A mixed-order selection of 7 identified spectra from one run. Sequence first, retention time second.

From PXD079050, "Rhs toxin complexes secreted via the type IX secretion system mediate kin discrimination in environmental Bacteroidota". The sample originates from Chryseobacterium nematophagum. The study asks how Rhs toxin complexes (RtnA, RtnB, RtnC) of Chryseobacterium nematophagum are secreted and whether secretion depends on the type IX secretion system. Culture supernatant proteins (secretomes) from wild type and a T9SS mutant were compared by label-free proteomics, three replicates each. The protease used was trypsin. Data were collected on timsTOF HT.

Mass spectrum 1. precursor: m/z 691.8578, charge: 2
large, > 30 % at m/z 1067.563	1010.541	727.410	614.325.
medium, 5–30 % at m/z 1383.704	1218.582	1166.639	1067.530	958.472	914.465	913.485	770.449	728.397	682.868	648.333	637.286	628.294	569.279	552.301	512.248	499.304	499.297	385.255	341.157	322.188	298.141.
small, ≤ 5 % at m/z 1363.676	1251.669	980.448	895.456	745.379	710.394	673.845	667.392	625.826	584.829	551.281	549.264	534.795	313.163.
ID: ESVGPWLDNPIR 99%
Fragment assignments: [(385.255, "y3+"), (499.297, "y4+"), (614.325, "y5+"), (727.410, "y6+"), (913.485, "y7+"), (1010.541, "y8+"), (1067.563, "y9+"), (1166.639, "y10+"), (298.141, "b3-H2O+"), (980.448, "b9-H2O+"), (512.248, "PWLD internal")]
RT: 44.9 min

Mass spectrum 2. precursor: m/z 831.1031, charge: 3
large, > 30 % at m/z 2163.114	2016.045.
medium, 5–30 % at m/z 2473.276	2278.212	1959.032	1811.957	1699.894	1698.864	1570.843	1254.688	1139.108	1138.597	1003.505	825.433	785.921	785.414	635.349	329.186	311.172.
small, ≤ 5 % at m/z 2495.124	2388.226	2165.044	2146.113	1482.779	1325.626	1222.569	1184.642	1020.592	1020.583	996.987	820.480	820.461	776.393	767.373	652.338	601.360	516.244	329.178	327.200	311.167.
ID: NTLFGFLESIDAYSLGKPSIYR 99%
Fragment assignments: [(635.349, "y5+"), (820.461, "y7+"), (1020.583, "y9+"), (1254.688, "y11+"), (1482.779, "y13+"), (785.414, "y14++"), (1698.864, "y15+"), (1811.957, "y16+"), (1959.032, "y17+"), (2016.045, "y18+"), (2163.114, "y19+"), (1138.597, "y20++"), (329.178, "b3+"), (2146.113, "y19-NH3+"), (311.172, "b3-H2O+"), (516.244, "b5-NH3+"), (776.393, "b7-NH3+"), (825.433, "parent-NH3+++"), (785.921, "y14++ isotope"), (1139.108, "y20++ isotope")]
RT: 68.5 min

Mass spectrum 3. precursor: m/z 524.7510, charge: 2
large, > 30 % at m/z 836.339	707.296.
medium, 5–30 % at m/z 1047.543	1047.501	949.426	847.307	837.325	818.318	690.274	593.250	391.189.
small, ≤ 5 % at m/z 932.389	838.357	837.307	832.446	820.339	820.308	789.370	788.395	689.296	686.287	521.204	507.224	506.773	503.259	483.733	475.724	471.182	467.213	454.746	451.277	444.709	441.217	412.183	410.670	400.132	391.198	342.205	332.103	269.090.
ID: VLENSDESR 99%
Fragment assignments: [(391.198, "y3+"), (593.250, "y5+"), (707.296, "y6+"), (836.339, "y7+"), (949.426, "y8+"), (342.205, "b3+"), (689.296, "y6-H2O+"), (690.274, "y6-NH3+"), (818.318, "y7-H2O+"), (932.389, "y8-NH3+")]
RT: 17.5 min

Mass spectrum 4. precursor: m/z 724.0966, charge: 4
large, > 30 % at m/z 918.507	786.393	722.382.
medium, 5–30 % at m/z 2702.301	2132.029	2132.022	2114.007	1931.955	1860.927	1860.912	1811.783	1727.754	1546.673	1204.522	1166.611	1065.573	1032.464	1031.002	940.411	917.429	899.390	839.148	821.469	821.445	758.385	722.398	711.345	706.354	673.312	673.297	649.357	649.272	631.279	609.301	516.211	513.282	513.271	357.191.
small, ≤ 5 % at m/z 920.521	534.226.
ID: KNNGVC(cam)IMDFAEANYTFPVINSNFK 99%
Fragment assignments: [(609.301, "y5+"), (722.382, "y6+"), (821.445, "y7+"), (918.507, "y8+"), (1065.573, "y9+"), (1166.611, "y10+"), (357.191, "b3+"), (513.282, "b5+"), (673.312, "b6+"), (786.393, "b7+"), (917.429, "b8+"), (1032.464, "b9+"), (1727.754, "b15+"), (1546.673, "b14-H2O+"), (1811.783, "b16-NH3+")]
RT: 57.8 min

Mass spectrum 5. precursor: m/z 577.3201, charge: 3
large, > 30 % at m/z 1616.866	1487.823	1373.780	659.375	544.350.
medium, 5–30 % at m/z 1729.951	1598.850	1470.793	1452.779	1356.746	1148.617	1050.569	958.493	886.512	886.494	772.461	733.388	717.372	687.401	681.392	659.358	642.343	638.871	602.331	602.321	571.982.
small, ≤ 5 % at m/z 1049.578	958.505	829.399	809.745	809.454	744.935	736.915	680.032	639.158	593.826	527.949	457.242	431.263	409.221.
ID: IENPKVYNLDINGLK 99%
Fragment assignments: [(431.263, "y4+"), (544.350, "y5+"), (659.375, "y6+"), (772.461, "y7+"), (886.494, "y8+"), (1049.578, "y9+"), (1148.617, "y10+"), (638.871, "y11++"), (1373.780, "y12+"), (687.401, "y12++"), (1487.823, "y13+"), (1616.866, "y14+"), (681.392, "b6+"), (958.505, "b8+"), (642.343, "y6-NH3+"), (1356.746, "y12-NH3+"), (1470.793, "y13-NH3+"), (1598.850, "y14-H2O+"), (1729.951, "parent+"), (602.331, "PKVYN internal")]
RT: 39.9 min

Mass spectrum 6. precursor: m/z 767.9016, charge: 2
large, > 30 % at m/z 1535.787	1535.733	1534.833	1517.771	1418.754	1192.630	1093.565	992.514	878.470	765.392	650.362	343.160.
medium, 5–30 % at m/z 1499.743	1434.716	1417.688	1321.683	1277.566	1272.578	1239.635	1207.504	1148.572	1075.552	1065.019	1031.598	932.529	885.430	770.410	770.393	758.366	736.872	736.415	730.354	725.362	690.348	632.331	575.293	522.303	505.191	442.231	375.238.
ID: VNEVTNLDQFTVR 99%
Fragment assignments: [(375.238, "y3+"), (522.303, "y4+"), (650.362, "y5+"), (765.392, "y6+"), (878.470, "y7+"), (992.514, "y8+"), (1093.565, "y9+"), (1192.630, "y10+"), (1321.683, "y11+"), (343.160, "b3+"), (442.231, "b4+"), (770.410, "b7+"), (885.430, "b8+"), (1075.552, "y9-H2O+"), (1417.688, "y12-H2O+")]
RT: 41.3 min

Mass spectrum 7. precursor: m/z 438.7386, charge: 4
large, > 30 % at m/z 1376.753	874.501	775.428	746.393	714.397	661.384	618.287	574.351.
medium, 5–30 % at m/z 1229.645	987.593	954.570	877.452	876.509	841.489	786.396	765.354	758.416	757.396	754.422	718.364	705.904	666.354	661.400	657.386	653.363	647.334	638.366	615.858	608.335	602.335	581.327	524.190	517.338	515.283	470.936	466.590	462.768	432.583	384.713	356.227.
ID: IFDM(ox)GGKLVNSGKLEK 99%
Fragment assignments: [(517.338, "y4+"), (574.351, "y5+"), (661.384, "y6+"), (775.428, "y7+"), (874.501, "y8+"), (987.593, "y9+"), (1376.753, "y13+"), (746.393, "y14++"), (765.354, "b7+"), (758.416, "y7-NH3+"), (714.397, "y14-CH4SO++"), (356.227, "GGKL internal")]
RT: 29.6 min